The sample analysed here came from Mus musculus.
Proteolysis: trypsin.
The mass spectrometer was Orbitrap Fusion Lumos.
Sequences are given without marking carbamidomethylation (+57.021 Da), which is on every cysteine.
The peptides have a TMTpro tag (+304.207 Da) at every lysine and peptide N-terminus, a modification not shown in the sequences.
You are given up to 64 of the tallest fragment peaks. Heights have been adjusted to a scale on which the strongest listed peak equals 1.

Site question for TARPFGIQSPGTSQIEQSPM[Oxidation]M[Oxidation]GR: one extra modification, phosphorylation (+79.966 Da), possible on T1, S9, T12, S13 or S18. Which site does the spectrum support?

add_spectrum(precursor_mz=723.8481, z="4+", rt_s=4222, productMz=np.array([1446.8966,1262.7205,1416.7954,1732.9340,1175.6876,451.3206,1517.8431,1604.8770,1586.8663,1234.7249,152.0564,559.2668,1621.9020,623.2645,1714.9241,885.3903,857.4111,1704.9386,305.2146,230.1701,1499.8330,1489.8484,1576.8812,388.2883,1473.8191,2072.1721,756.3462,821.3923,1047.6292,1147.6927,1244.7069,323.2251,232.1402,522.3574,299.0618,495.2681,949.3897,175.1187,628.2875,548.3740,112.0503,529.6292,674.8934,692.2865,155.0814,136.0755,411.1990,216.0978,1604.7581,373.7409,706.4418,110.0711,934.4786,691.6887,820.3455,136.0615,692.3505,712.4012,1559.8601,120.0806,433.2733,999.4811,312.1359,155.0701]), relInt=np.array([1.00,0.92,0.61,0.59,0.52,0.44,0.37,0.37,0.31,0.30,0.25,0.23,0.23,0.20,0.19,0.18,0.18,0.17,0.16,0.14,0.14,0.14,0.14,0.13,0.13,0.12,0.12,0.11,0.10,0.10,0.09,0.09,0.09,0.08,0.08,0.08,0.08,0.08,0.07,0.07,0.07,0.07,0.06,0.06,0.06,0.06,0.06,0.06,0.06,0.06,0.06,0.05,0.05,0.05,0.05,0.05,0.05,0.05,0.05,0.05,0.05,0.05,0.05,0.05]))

Take b13 at 1604.8770 and b14 at 1732.9340: this evidence fits S18 and not S13. On the basis of b12 at 1517.8431, b13 at 1604.8770 and b14 at 1732.9340, the site that fits is S18, not T12. ion(s): b9 at 1262.7205, b11 at 1416.7954 and b14 at 1732.9340 | fits: S18 | does not fit: S9. S18 bears the modification, and the peptide is TARPFGIQSPGTSQIEQS[Phospho]PM[Oxidation]M[Oxidation]GR.

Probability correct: 99%
Peak identities: [(1262.7205, "b9"), (1416.7954, "b11"), (1732.9340, "b14"), (1175.6876, "b8"), (1517.8431, "b12"), (1604.8770, "b13"), (1586.8663, "b13-H2O"), (1234.7249, "a9"), (559.2668, "y5-CH4SO"), (623.2645, "y5"), (1714.9241, "b14-H2O"), (1704.9386, "a14"), (305.2146, "tag ion"), (1499.8330, "b12-H2O"), (1489.8484, "a12"), (1576.8812, "a13"), (1047.6292, "b7"), (1147.6927, "a8"), (1244.7069, "b9-H2O"), (232.1402, "y2"), (949.3897, "y8-H3PO4"), (175.1187, "y1"), (692.2865, "y6-H3PO4"), (155.0814, "PG internal"), (216.0978, "QS internal"), (820.3455, "y7-H3PO4"), (120.0806, "F immonium"), (312.1359, "y5 2+")]